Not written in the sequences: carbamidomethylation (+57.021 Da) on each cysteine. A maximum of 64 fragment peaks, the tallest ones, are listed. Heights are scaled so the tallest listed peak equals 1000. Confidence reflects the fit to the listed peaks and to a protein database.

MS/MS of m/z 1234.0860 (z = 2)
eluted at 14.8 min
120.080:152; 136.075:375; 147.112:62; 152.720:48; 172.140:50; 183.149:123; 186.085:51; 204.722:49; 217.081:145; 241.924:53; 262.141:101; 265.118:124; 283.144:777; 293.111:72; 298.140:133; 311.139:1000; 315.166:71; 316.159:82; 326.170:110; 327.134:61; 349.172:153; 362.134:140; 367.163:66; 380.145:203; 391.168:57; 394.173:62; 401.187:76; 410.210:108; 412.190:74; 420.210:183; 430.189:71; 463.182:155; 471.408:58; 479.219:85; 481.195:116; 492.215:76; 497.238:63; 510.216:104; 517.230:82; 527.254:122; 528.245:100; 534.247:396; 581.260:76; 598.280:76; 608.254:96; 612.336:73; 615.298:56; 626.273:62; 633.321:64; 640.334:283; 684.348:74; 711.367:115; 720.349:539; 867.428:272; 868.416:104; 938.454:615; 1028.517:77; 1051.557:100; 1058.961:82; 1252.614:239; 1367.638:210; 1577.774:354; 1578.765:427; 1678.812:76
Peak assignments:
147.112 → y1 +K
262.141 → y2 +D
349.172 → y3 +S
420.210 → y4 +A
534.247 → y5 +N
633.321 → y6 +V
720.349 → y7 +S
867.428 → y8 +F
938.454 → y9 +A
1051.557 → y10 +I
1252.614 → y12 +SN
1367.638 → y13 +D
1577.774 → y15 +PI
1678.812 → y16 +T
311.139 → b2 +YF
410.210 → b3 +V
497.238 → b4 +S
626.273 → b5 +E
517.230 → y5-NH3
615.298 → y6-H2O
283.144 → a2
186.085 → internal NA
217.081 → internal SE
265.118 → internal YT
293.111 → internal EY
315.166 → internal SNI
326.170 → internal PID
362.134 → internal SEY-H2O
380.145 → internal SEY
430.189 → internal IDSN
481.195 → internal SEYT
120.080 → immonium F
136.075 → immonium Y
1578.765 → y15 13C
Interpretation: YFVSEYTPIDSNIAFSVNASDK
Confidence: 99%
Chemical formula: C112H163N25O38
Error: -0.7 ppm
Cleavages seen: 18 of 21
Order not shown by the fragments: Y1-F2, P8-I9, S11-N12

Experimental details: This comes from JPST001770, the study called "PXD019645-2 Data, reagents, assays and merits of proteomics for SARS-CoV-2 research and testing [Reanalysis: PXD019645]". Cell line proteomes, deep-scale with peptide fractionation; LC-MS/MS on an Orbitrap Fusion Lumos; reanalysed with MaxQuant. The enzyme used for digestion was trypsin. Spectra were acquired on Orbitrap Fusion Lumos.